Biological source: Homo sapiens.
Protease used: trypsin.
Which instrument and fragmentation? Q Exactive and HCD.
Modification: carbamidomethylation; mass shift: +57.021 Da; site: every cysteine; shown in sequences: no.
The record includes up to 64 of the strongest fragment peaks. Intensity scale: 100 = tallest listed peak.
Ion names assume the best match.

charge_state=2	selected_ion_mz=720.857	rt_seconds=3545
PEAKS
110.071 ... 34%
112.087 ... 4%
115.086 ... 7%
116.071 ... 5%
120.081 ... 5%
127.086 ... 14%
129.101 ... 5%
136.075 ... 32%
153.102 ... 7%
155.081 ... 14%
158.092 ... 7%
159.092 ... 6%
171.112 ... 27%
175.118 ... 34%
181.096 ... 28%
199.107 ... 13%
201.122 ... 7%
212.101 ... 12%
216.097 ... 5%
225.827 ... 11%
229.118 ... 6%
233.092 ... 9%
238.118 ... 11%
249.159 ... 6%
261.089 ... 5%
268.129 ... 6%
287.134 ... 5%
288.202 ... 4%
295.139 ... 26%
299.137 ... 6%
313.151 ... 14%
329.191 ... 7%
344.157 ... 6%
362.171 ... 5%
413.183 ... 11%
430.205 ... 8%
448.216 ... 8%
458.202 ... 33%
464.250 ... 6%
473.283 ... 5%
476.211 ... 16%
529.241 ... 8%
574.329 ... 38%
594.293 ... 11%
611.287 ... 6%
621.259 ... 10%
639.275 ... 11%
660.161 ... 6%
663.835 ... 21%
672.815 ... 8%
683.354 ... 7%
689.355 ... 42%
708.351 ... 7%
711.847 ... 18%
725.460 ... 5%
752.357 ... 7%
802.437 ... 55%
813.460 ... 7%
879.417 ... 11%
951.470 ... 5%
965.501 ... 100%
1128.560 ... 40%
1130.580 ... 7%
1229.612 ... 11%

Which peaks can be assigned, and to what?
175.118 → y1+ +R
288.202 → y2+ +L
473.283 → y4+ +NA
574.329 → y5+ +T
689.355 → y6+ +D
802.437 → y7+ +I
965.501 → y8+ +Y
1128.560 → y9+ +Y
1229.612 → y10+ +T
663.835 → y11++ +P
212.101 → b3+ +GGP
313.151 → b4+ +T
476.211 → b5+ +Y
639.275 → b6+ +Y
752.357 → b7+ +I
158.092 → y1-NH3+
295.139 → b4-H2O+
458.202 → b5-H2O+
621.259 → b6-H2O+
448.216 → a5+
711.847 → p-H2O++
127.086 → internal GP-CO
155.081 → internal GP
171.112 → internal PT-CO
181.096 → internal PT-H2O
199.107 → internal PT
201.122 → internal ID-CO
216.097 → internal TN
229.118 → internal ID
287.134 → internal TNA
344.157 → internal PTY-H2O
362.171 → internal PTY
112.087 → Imm-R-NH3
136.075 → Imm-Y

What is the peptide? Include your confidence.
GGPTYYIDTNALR (very high)

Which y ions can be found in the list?
y1, y2, y4, y5, y6, y7, y8, y9, y10 and y11.

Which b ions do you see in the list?
b3, b4, b5, b6 and b7.